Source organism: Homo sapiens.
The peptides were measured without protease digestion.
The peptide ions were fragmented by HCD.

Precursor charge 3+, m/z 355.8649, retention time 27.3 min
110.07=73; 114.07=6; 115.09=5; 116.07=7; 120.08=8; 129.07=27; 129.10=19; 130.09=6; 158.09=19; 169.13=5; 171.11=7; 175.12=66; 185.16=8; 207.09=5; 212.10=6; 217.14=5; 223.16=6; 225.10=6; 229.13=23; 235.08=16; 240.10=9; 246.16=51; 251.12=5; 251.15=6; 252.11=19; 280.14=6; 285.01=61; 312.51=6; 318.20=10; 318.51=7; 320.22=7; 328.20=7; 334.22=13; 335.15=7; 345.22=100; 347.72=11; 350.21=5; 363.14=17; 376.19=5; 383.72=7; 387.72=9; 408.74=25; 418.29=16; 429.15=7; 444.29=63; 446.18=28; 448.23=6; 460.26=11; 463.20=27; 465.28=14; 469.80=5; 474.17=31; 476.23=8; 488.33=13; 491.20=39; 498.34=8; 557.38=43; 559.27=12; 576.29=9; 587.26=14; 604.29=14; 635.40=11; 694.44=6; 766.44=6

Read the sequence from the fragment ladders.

Precursor m/z 355.8649 at 3+ works out to 1064.573 Da neutral mass.

y series from the C-terminal end, starting value H2O + H+ (19.018):
y1 175.12: +156.10 = R
y2 246.16: +71.04 = A
y3 345.22: +99.06 = V
y4 444.29: +99.07 = V
y5 557.38: +113.09 = L/I
y6 694.44: +137.06 = H
Remaining mass between the last y ion and MH+: 371.14 = an open gap

Reading, N- to C-terminus: <371.14>HLVVAR (unresolved stretches are given as masses). Mass does not tell L from I, so L stands for either.

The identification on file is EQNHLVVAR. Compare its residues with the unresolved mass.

- EQN: calculated 371.144, observed 371.14
Its calculated mass is 1064.573 Da, and the precursor gives 1064.573.

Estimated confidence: 99%
Matched peaks:
110.07	Imm-H
158.09	y1-17
171.11	internal VA
175.12	y1
223.16	internal HL-28
229.13	y2-17
240.10	b2-18
246.16	y2
251.15	internal HL
252.11	internal NH
328.20	y3-17
345.22	y3
347.72	y6(2+)
444.29	y4
460.26	y8-17(2+)
491.20	b4-18
557.38	y5
604.29	b5-18
694.44	y6